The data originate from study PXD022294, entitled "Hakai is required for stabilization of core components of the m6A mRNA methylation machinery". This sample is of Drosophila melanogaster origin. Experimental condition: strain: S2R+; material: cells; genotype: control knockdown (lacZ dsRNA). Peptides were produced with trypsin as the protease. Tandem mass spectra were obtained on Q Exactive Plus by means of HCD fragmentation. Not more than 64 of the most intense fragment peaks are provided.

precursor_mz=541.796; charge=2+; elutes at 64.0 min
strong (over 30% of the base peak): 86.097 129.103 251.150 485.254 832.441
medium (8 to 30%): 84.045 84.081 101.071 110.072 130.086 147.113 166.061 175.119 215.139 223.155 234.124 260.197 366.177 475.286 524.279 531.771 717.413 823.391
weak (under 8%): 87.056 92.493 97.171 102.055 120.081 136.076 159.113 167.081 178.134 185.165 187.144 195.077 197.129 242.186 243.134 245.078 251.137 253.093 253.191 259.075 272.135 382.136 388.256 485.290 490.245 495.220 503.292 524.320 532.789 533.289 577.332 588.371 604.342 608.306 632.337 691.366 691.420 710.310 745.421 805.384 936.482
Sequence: LHDEISQLK
Assignment confidence: 99%
Chemical formula: C47H79N13O16
Calculated monoisotopic mass: 1081.5768 Da
Backbone bonds with an ion: 8 of 8
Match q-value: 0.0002
Species: Drosophila melanogaster
Precursor neutral mass: 1081.577 Da
Order not fixed by the main ion series: none
Fragment assignments:
84.045: immonium E-H2O
84.081: immonium K-NH3
86.097: immonium L/I
101.071: immonium Q
102.055: immonium E
110.072: immonium H
129.103: y1-H2O
130.086: y1-NH3
147.113: y1
215.139: internal-EI-CO
223.155: a2
242.186: y2-H2O
243.134: internal-EI
245.078: internal-DE
251.150: b2
253.093: internal-HD
260.197: y2
366.177: b3
382.136: internal-HDE
388.256: y3
475.286: y4
485.254: y8++
495.220: b4
532.789: prec-H2O++
588.371: y5
608.306: b5
717.413: y6
805.384: b7-H2O
823.391: b7
832.441: y7
936.482: b8